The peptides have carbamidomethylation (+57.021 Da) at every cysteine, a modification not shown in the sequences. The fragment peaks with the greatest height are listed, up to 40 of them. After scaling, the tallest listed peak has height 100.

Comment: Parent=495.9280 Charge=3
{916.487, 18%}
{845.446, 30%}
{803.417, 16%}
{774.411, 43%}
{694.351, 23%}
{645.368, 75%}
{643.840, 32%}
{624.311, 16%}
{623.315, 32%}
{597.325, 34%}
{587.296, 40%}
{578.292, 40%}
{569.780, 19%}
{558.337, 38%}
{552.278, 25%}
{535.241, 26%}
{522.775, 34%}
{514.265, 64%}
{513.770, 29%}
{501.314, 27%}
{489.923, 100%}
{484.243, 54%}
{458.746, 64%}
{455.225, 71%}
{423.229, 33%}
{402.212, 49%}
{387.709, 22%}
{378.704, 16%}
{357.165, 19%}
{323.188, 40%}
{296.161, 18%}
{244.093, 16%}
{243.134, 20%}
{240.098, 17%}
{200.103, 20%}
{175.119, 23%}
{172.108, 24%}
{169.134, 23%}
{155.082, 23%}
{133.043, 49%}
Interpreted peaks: 155.082 -> internal GP | 172.108 -> a2 | 175.119 -> y1 | 200.103 -> b2 | 243.134 -> internal LE | 296.161 -> b3-17 | 323.188 -> y6^2+ | 378.704 -> y7-18^2+ | 387.709 -> y7^2+ | 423.229 -> y8^2+ | 458.746 -> y9^2+ | 489.923 -> parent-18^3+ | 501.314 -> y4 | 513.770 -> y10-18^2+ | 514.265 -> y10-17^2+ | 522.775 -> y10^2+ | 552.278 -> b5-18 | 558.337 -> y5 | 578.292 -> y11-18^2+ | 587.296 -> y11^2+ | 623.315 -> b6-18 | 643.840 -> y12^2+ | 645.368 -> y6 | 694.351 -> b7-18 | 774.411 -> y7 | 845.446 -> y8 | 916.487 -> y9
What it could be: {"QALEQAAESGPTKR": "99%"}
Modified residues: none; Formula: C61H104N20O23; Share of listed intensity explained: 70%; Cleavages seen: 10 of 13

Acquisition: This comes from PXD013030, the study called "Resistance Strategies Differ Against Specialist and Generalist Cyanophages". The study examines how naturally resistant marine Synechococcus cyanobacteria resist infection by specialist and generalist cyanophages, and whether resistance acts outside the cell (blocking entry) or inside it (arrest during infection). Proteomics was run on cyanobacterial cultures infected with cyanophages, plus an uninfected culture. Sample details: organism: Synechococcus; treatment: cyanophage infection. Proteins were digested with trypsin. Spectra were recorded on Q Exactive using HCD fragmentation.